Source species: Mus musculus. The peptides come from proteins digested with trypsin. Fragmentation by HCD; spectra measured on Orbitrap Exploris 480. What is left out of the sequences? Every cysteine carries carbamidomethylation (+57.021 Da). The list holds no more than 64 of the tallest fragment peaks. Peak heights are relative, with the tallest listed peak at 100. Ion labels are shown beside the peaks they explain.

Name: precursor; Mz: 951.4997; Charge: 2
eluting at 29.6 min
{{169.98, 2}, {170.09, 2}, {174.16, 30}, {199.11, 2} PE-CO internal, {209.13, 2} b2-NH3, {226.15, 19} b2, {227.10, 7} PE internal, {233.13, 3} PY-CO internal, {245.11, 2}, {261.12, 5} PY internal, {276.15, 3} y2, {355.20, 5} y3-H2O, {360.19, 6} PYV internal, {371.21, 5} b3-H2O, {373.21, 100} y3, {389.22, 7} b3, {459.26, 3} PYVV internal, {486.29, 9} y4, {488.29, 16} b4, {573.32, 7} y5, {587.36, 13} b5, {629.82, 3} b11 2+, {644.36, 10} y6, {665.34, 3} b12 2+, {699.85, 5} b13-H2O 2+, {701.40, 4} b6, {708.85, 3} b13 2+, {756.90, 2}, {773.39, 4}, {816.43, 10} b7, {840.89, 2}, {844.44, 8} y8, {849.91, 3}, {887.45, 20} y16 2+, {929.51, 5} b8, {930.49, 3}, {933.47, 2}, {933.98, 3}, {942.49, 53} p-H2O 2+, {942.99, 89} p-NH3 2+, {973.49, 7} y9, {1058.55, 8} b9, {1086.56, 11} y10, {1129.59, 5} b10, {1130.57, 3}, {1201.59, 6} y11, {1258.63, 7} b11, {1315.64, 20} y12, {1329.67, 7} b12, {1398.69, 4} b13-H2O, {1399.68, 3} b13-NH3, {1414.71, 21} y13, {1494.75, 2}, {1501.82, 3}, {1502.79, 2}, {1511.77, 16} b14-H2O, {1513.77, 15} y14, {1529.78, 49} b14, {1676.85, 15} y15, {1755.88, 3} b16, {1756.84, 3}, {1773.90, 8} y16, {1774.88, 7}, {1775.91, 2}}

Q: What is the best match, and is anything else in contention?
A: KPYVVNDLEAEASLPEK (99%)

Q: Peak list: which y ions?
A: y2, y3, y4, y5, y6, y8, y9, y10, y11, y12, y13, y14, y15 and y16.

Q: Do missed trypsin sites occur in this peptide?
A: Missed cleavages: none.